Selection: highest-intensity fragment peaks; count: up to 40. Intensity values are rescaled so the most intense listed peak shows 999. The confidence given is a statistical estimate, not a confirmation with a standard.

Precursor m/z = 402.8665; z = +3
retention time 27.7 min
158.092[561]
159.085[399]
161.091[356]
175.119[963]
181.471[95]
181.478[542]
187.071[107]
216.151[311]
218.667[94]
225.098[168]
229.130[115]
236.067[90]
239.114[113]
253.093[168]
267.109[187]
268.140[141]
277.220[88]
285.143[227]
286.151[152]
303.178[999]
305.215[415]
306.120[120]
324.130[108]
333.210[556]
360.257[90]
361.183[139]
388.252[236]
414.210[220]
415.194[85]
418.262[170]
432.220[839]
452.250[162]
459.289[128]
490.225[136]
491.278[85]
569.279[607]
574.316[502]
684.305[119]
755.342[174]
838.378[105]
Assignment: [+304.2071]-M[+15.9949]ADHEGAR (high, 99%)
Modifications: a TMTpro tag on the N-terminus and oxidation on M1 | Chemical formula: C42[13C]7H80N14[15N]2O17S | Mass error: -0.6 ppm | Bonds covered: 6 of 7 | Protein: Striatin-3 (Strn3, Q9ERG2) | Protein's organism: Mus musculus | Measured neutral mass: 1205.578 Da
Annotation: 303.178 -> y_3; 175.119 -> y_1; 432.220 -> y_4; 569.279 -> y_5; 158.092 -> y_1-NH3; 574.316 -> b_3-CH4SO; 305.215 -> whole tag; 285.143 -> y_5^2; 414.210 -> y_4-H2O; 267.109 -> int. HE; 755.342 -> y_7; 225.098 -> int. DH-CO; 253.093 -> int. DH; 452.250 -> b_1; 286.151 -> y_3-NH3; 459.289 -> b_2-CH4SO; 684.305 -> y_6; 229.130 -> y_2-NH3; 239.114 -> int. HE-CO; 324.130 -> int. ADH; 187.071 -> int. AD; 415.194 -> y_4-NH3

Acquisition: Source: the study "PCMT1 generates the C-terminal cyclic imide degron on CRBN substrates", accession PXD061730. Organisms in this study: Homo sapiens and Mus musculus. The sample: run type: fraction series; material: hippocampus; tmt channels: wild type and Crbn knockout mice (4 each); fraction: 7. The protease used was trypsin. These are HCD spectra acquired on Orbitrap Eclipse.